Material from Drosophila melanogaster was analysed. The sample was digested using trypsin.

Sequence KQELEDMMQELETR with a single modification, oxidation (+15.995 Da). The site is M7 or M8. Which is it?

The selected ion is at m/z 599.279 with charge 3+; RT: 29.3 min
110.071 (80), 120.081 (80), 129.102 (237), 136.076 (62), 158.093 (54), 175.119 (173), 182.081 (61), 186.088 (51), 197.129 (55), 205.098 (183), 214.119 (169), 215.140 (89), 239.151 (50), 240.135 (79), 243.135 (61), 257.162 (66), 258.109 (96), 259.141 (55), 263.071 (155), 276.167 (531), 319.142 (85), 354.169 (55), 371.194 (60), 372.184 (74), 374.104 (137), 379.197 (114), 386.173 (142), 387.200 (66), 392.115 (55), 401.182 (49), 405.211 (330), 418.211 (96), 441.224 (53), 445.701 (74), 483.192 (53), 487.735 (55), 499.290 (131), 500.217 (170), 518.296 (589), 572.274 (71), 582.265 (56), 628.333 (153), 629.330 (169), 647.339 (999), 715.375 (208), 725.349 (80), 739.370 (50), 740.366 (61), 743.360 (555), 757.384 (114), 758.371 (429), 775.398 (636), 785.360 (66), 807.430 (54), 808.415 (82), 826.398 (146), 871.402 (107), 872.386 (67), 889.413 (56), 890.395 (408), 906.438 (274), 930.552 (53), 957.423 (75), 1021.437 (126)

M7 bears the modification, and the peptide is KQELEDM[Oxidation]MQELETR. Compatible with b7++ at 445.701, b7 at 890.395 and y7 at 906.438: M7. Not compatible: M8.

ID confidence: 99%
Annotation: 647.34 = y5 | 775.40 = y6 | 518.30 = y4 | 743.36 = b6 | 276.17 = y2 | 758.37 = y6-NH3 | 890.40 = b7 | 405.21 = y3 | 906.44 = y7 | 175.12 = y1 | 629.33 = y5-H2O | 263.07 = internal DM[Oxidation] | 628.33 = b5 | 826.40 = b7-CH4SO | 374.10 = internal EDM[Oxidation]-H2O | 499.29 = b4 | 1021.44 = b8 | 757.38 = y6-H2O | 379.20 = y6-H2O++ | 258.11 = internal QE | 215.14 = internal EL-CO | 120.08 = b2-H2O++ | 725.35 = b6-H2O | 240.14 = b2-NH3 | 445.70 = b7++ | 372.18 = b6++ | 872.39 = b7-H2O | 257.16 = b2 | 387.20 = y3-H2O | 243.14 = internal EL | 371.19 = internal QEL | 889.41 = y7-NH3 | 259.14 = y2-NH3 | 392.12 = internal EDM[Oxidation] | 158.09 = y1-NH3 | 239.15 = b2-H2O